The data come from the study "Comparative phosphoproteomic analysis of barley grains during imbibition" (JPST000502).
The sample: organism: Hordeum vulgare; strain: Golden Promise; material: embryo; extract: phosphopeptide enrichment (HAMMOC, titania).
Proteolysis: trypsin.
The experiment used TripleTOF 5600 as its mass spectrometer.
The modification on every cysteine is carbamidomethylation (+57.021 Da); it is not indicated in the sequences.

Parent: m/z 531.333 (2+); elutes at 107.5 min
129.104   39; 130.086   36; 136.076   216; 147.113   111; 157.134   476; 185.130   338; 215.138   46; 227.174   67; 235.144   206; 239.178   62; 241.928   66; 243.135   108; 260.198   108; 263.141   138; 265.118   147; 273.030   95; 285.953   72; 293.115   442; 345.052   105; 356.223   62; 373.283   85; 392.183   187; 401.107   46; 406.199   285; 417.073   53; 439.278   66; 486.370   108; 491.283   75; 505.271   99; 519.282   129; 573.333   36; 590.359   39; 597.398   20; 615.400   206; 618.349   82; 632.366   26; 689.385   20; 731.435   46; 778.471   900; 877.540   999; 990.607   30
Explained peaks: {"y1-H2O": 129.104, "y1-NH3": 130.086, "Imm-Y": 136.076, "y1": 147.113, "a2": 157.134, "b2": 185.130, "int EL-CO": 215.138, "int VY-CO": 235.144, "int EL": 243.135, "y2": 260.198, "int VY": 263.141, "int YE-CO": 265.118, "int YE": 293.115, "y3": 373.283, "int VYE": 392.183, "int YEL": 406.199, "y7(2+)": 439.278, "y4": 486.370, "int LVYE": 505.271, "int YELL": 519.282, "y5-H2O": 597.398, "y5": 615.400, "b6": 689.385, "y6": 778.471, "y7": 877.540, "y8": 990.607}
Candidate: ALVYELLIK
Confidence: almost certain
Molecular formula: C52H88N10O13
Calculated monoisotopic mass: 1060.6532 Da
Share of listed intensity explained: 86%
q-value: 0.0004
Observed mass: 1060.651 Da
Stretches of unproven order: none